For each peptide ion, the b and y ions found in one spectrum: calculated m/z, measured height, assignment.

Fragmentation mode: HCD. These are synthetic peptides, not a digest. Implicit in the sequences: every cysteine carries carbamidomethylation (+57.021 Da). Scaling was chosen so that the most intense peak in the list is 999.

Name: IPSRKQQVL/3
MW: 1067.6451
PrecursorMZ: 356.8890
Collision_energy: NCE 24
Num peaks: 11
132.102 17 y1
211.144 4 b2
231.170 10 y2
359.229 4 y3
419.748 5 b7^2
429.761 39 y7^2
469.283 53 b8^2
478.288 999 y8^2
615.382 2 y5
771.484 1 y6
858.516 5 y7

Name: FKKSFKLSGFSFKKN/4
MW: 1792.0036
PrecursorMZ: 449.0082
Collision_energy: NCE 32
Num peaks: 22
133.061 999 y1
261.156 385 y2
276.171 437 b2
312.179 174 y5^2
383.734 153 b6^2
385.713 87 y6^2
389.251 210 y3
404.266 108 b3
414.224 118 y7^2
440.276 95 b7^2
457.740 436 y8^2
491.298 336 b4
506.621 243 y13^3
512.303 116 b9^2
514.282 147 y9^2
536.319 229 y4
549.319 303 y14^3
623.351 774 y5
629.353 202 b11^2
695.380 176 y12^2
759.427 112 y13^2
827.441 147 y7

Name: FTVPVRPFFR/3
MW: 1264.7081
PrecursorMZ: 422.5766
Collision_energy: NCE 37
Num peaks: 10
175.119 387 y1
249.123 126 b2
322.187 45 y2
411.243 112 y6^2
459.769 999 y7^2
469.256 31 y3
509.303 425 y8^2
559.827 374 y9^2
566.309 498 y4
918.531 76 y7

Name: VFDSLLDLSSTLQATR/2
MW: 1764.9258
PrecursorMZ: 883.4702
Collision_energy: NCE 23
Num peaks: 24
175.119 121 y1
247.144 61 b2
276.167 131 y2
347.204 301 y3
362.171 139 b3
449.203 148 b4
475.262 307 y4
562.287 302 b5
588.346 156 y5
675.371 265 b6
689.394 245 y6
776.426 565 y7
790.398 267 b7
863.458 999 y8
903.482 218 b8
976.542 404 y9
990.514 117 b9
1091.569 934 y10
1204.653 690 y11
1317.737 99 y12
1404.769 76 y13
1419.737 49 b13
1490.774 42 b14
1519.796 123 y14

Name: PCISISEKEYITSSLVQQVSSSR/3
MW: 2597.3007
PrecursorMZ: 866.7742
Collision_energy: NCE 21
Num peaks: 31
175.119 102 y1
258.091 140 b2
262.151 99 y2
349.183 398 y3
371.175 171 b3
436.215 612 y4
458.207 137 b4
535.283 283 y5
604.287 156 b10^2
660.829 197 b11^2
663.342 481 y6
711.353 255 b12^2
754.869 108 b13^2
787.365 202 b7
791.401 892 y7
798.385 356 b14^2
854.927 325 b15^2
890.469 999 y8
904.461 422 b16^2
968.490 196 b17^2
1003.553 150 y9
1014.516 152 y18^2
1032.520 209 b18^2
1082.054 343 b19^2
1090.585 175 y10
1114.574 228 y20^2
1125.570 148 b20^2
1171.116 134 y21^2
1177.617 182 y11
1278.665 222 y12
1421.698 105 b12

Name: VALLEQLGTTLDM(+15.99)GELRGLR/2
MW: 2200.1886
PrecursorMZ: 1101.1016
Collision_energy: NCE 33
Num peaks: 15
171.113 326 b2
175.119 675 y1
284.197 772 b3
345.224 376 y3
397.281 198 b4
526.324 119 b5
614.410 485 y5
654.382 466 b6
767.466 442 b7
800.474 187 y7
838.443 233 y15^2
947.509 999 y8
1026.583 216 b10
1051.567 199 y19^2
1254.694 221 b12

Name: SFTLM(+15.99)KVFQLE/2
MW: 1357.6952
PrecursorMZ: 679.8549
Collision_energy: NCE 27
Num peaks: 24
148.060 426 y1
235.108 589 b2
261.145 999 y2
336.155 380 b3
412.223 34 b7^2
449.239 67 b4
485.757 67 b8^2
512.281 79 y8^2
536.271 136 y4
549.786 173 b9^2
562.805 123 y9^2
596.275 109 b5
606.328 85 b10^2
635.340 49 y5
636.339 25 y10^2
724.370 70 b6
763.435 374 y6
823.438 401 b7
910.470 424 y7
970.507 282 b8
1023.554 245 y8
1098.565 466 b9
1124.602 315 y9
1211.649 35 b10

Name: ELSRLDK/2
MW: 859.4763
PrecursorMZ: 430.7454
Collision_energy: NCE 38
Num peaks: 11
147.113 668 y1
243.134 47 b2
262.140 241 y2
366.224 74 y6^2
375.224 123 y3
486.267 144 b4
531.325 93 y4
599.351 48 b5
618.357 999 y5
714.378 334 b6
731.441 248 y6

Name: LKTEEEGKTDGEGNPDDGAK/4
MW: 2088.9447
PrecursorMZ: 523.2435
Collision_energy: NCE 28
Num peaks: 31
147.113 22 y1
242.186 100 b2
275.171 46 y3
301.163 23 b5^2
301.643 900 y6^2
343.234 11 b3
358.664 25 y7^2
365.685 38 b6^2
387.175 15 y8^2
390.198 90 y4
394.195 10 b7^2
439.877 60 b12^3
458.884 37 b13^3
472.277 18 b4
496.899 28 b14^3
505.225 165 y5
566.280 44 b10^2
588.244 59 y12^2
594.791 99 b11^2
601.319 45 b5
602.278 999 y6
605.934 13 b17^3
659.312 203 b12^2
659.628 16 y19^3
680.802 21 y14^2
687.823 406 b13^2
716.321 20 y7
730.362 46 b6
744.844 176 b14^2
773.342 28 y8
787.383 17 b7

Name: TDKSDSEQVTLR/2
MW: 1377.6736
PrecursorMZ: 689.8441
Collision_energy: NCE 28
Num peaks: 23
175.119 97 y1
217.082 55 b2
288.203 47 y2
345.177 138 b3
389.251 185 y3
432.209 128 b4
446.188 11 b8^2
488.319 84 y4
547.236 170 b5
581.807 999 y10^2
616.378 129 y5
634.268 37 b6
639.320 200 y11^2
745.420 104 y6
763.310 37 b7
832.452 287 y7
891.369 31 b8
947.479 320 y8
990.437 53 b9
1034.511 842 y9
1091.485 16 b10
1162.606 55 y10
1204.569 18 b11

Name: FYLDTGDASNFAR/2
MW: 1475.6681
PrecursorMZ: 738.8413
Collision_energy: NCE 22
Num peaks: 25
175.119 46 y1
246.156 59 y2
311.139 999 b2
393.224 49 y3
424.223 218 b3
469.720 44 y9^2
507.267 66 y4
539.250 206 b4
583.775 330 y11^2
594.299 171 y5
640.298 146 b5
665.337 241 y6
697.319 42 b6
780.363 144 y7
812.346 44 b7
837.385 503 y8
883.383 39 b8
938.433 383 y9
970.415 15 b9
1053.460 636 y10
1084.458 8 b10
1166.544 599 y11
1231.527 12 b11
1302.564 9 b12
1329.607 19 y12